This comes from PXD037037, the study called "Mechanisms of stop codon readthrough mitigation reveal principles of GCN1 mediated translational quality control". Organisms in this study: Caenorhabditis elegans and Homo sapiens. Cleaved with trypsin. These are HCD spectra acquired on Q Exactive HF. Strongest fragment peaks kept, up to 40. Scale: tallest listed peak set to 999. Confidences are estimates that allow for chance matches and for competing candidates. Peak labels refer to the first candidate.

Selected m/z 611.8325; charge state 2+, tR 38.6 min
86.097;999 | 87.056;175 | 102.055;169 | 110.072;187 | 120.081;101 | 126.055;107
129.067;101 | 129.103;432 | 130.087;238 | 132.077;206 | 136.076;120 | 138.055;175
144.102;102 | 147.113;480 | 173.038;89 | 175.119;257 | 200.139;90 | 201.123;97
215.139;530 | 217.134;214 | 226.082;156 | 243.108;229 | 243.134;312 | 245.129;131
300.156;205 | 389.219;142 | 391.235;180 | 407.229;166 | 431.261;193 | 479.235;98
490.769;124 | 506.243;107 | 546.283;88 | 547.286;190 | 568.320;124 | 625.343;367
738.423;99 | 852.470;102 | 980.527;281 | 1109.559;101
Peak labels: immonium L/I at 86.097; immonium N at 87.056; immonium E at 102.055; immonium H at 110.072; int(GA) at 129.067; y1-18 at 129.103; y1-17 at 130.087; y1 at 147.113; a2 at 215.139; int(GAN) at 243.108; b2 at 243.134; b3 at 300.156; y4 at 431.261; y10(2+) at 490.769; y11-18(2+) at 546.283; y5 at 568.320; y6 at 625.343; y7 at 738.423; y8 at 852.470; y10 at 980.527
Sequence: IEGANIGHGNIK (near certain, 99%)
Monoisotopic mass: 1221.6466 Da
Precursor error: +3.2 ppm
Cleavages seen: 8 of 11
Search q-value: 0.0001
Neutral mass: 1221.650 Da
Order not shown by the fragments: I1-E2, G9-I11